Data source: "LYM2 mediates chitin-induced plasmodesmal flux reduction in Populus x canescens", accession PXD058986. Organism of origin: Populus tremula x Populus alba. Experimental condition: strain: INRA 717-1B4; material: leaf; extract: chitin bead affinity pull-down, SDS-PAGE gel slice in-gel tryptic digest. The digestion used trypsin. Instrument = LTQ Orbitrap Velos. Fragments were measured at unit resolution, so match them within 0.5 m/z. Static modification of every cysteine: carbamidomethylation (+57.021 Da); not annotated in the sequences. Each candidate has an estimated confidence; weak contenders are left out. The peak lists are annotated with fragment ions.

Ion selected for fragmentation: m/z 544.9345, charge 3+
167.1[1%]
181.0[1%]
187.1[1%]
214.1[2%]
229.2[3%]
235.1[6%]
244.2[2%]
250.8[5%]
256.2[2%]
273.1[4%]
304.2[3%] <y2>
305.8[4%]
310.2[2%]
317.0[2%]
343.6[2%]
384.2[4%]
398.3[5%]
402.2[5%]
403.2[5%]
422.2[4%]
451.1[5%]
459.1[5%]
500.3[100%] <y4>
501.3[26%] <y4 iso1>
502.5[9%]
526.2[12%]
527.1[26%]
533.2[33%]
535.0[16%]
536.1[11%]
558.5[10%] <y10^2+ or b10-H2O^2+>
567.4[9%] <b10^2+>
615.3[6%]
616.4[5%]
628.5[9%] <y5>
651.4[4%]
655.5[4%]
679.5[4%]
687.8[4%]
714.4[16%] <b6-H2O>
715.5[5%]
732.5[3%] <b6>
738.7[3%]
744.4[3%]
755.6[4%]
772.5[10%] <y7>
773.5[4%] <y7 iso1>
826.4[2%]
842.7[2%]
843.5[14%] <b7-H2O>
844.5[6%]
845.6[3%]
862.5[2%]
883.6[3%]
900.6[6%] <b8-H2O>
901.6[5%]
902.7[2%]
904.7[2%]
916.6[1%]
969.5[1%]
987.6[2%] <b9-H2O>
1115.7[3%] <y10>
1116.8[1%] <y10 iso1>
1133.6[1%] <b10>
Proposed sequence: EM[Oxidation]KLDVEGSQPVER, probability 0.99
Mods: oxidation on M2
Chemical formula: C67H113N19O26S
Theoretical neutral mass: 1631.7825 Da
Precursor error: -0.5 ppm
Explained intensity: 47%
Backbone bonds with an ion: 6 of 13
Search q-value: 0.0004
Stretches of unproven order: E1-L4, D5-V6, G8-S9, P11-V12, E13-R14